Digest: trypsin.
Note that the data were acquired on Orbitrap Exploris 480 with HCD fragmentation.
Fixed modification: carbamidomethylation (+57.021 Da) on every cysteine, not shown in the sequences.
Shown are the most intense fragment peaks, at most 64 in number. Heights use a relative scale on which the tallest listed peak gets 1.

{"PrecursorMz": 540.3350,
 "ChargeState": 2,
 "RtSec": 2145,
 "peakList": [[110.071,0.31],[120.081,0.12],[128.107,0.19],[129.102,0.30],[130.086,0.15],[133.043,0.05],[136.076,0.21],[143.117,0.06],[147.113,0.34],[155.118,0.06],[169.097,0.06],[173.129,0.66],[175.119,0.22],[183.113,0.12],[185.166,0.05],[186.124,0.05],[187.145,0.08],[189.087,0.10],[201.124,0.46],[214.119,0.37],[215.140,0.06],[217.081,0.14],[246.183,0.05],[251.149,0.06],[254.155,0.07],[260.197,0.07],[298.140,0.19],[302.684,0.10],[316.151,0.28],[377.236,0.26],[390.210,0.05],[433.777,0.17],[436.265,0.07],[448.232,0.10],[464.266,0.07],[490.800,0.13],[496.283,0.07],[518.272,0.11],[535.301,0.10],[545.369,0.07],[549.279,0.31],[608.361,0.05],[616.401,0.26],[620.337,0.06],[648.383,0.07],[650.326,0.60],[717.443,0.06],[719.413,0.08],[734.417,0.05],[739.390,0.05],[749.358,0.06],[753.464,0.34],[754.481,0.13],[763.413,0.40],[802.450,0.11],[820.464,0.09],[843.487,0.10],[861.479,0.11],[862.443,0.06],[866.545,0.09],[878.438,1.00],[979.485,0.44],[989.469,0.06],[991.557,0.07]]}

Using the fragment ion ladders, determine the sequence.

The precursor m/z of 540.3350 at charge 2+ translates to a neutral mass of 1078.655 Da.

With water plus a proton (19.018) as the starting point, the y ladder from the C-terminus reads:
y1 147.113: +128.095 = K
y2 260.197: +113.084 = L/I
y ion 545.369: +285.172 = a stretch that the mass alone does not identify
y ion 616.401: +71.032 = A
y ion 753.464: +137.063 = H
y ion 866.545: +113.081 = L/I
The gap from the last y ion to the whole peptide (MH+) is 213.12, which corresponds to a gap, perhaps G + R, or N + V

Starting from a proton (1.007), the b series reads from the N-terminus:
b2 214.119: +213.112 = a gap, perhaps G + R, or N + V
b4 464.266: +250.147 = a gap, perhaps H + L/I
b5 535.301: +71.035 = A
b6 648.383: +113.082 = L/I
b7 719.413: +71.030 = A
b8 820.464: +101.051 = T
Last b ion to MH+ minus water: 241.19 = a gap, perhaps K + L/I

Together the steps give [213.112]LHALATLK, with each open stretch written as its mass. I and L are not distinguished.

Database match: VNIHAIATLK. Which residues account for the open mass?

213.112 Da is VN, whose residues add up to 213.111.
Peptide mass: 1078.650 Da (calculated).

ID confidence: confident
Ion assignments:
mz,ion
110.071,Imm-H
129.102,y1-H2O+
130.086,y1-NH3+
147.113,y1+
186.124,a2+
214.119,b2+
260.197,y2+
377.236,y7++
433.777,y8++
436.265,a4+
464.266,b4+
490.800,y9++
518.272,b5-NH3+
535.301,b5+
545.369,y5+
616.401,y6+
648.383,b6+
719.413,b7+
753.464,y7+
802.450,b8-H2O+
820.464,b8+
866.545,y8+
Likely interfering peptide: VTDLTTSWR, charge 2, m/z 539.78; its peaks: y1+ 175.119, b2+ 201.124, b3+ 316.151, y3+ 448.232, y4+ 549.279, y5+ 650.326, y6+ 763.413, y7+ 878.438, y8+ 979.485